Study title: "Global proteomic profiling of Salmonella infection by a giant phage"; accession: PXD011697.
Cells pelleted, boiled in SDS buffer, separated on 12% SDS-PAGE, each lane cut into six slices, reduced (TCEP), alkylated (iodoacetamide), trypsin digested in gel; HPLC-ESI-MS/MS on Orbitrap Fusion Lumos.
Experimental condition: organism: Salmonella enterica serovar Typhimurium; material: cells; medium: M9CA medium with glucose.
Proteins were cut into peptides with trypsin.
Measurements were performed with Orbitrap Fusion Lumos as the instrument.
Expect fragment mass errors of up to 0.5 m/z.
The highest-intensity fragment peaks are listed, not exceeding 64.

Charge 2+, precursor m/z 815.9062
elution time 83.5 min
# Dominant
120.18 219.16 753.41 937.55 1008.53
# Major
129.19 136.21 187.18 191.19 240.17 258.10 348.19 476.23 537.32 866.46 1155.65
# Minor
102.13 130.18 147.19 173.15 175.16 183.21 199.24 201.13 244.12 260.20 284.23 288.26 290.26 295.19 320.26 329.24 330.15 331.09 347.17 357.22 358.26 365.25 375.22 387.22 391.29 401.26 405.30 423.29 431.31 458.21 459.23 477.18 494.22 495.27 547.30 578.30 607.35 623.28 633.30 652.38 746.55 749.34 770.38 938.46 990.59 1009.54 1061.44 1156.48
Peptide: FAEQFAALTDNYLK 0.99
Calculated monoisotopic mass: 1629.8039 Da; Precursor error: -3.7 ppm; Cleavages seen: 12 of 13; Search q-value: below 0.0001; Measured neutral mass: 1629.798 Da
Interpreted peaks:
129.19: y1-H2O
136.21: immonium Y
147.19: y1
191.19: a2
201.13: b2-H2O
219.16: b2
260.20: y2
320.26: a3
348.19: b3
405.30: y3-H2O
423.29: y3
458.21: b4-H2O
476.23: b4
537.32: y4
578.30: y10^2
623.28: b5
652.38: y5
753.41: y6
866.46: y7
937.55: y8
938.46: y8 isotope
990.59: y9-H2O
1008.53: y9
1009.54: y9 isotope
1155.65: y10
1156.48: y10 isotope